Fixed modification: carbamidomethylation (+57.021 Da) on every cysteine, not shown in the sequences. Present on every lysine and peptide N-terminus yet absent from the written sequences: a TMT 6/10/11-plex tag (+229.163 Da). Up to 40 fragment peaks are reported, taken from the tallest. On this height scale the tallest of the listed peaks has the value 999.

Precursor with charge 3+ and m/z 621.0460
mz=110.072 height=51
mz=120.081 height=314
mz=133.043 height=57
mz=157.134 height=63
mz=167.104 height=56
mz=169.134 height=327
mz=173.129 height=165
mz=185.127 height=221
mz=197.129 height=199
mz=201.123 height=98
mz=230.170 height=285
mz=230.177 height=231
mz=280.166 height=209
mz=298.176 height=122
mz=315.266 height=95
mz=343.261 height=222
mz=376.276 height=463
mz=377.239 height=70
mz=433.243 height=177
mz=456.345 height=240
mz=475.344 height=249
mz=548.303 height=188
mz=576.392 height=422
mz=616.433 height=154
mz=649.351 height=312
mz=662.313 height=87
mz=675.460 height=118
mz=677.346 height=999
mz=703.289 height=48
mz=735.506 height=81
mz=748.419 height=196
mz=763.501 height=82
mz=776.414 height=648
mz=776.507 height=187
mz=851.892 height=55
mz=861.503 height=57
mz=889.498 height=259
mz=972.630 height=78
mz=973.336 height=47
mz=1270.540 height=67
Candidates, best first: {"FGNEVIPVTVTVK": 0.99}
PTMs: only the fixed ones
Formula: C81[13C]8H147N17[15N]2O23
Precursor error: +1.9 ppm
Cleavages seen: 10 of 12
Protein: Acetyl-CoA acetyltransferase, mitochondrial (ACAT1, P24752)
Species: Homo sapiens
Order not fixed by the main ion series: G2-N3, P7-V8
Fragment ions: 376.276 is y1 | 475.344 is y2 | 576.392 is y3 | 675.460 is y4 | 776.507 is y5 | 972.630 is y7 | 377.239 is b1 | 548.303 is b3 | 677.346 is b4 | 776.414 is b5 | 889.498 is b6 | 649.351 is a4 | 748.419 is a5 | 861.503 is a6 | 169.134 is int(PV-CO) | 173.129 is int(VT-CO) | 197.129 is int(PV) | 201.123 is int(VT) | 280.166 is int(PVT-H2O) | 298.176 is int(PVT) | 120.081 is imm. F | 230.170 is intact tag

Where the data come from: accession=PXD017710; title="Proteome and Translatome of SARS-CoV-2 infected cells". Sample organism: Homo sapiens. Recorded for this sample: run type: fraction series; material: cells; fraction: 7. Digest: trypsin. Fragmentation by HCD; spectra measured on Q Exactive HF.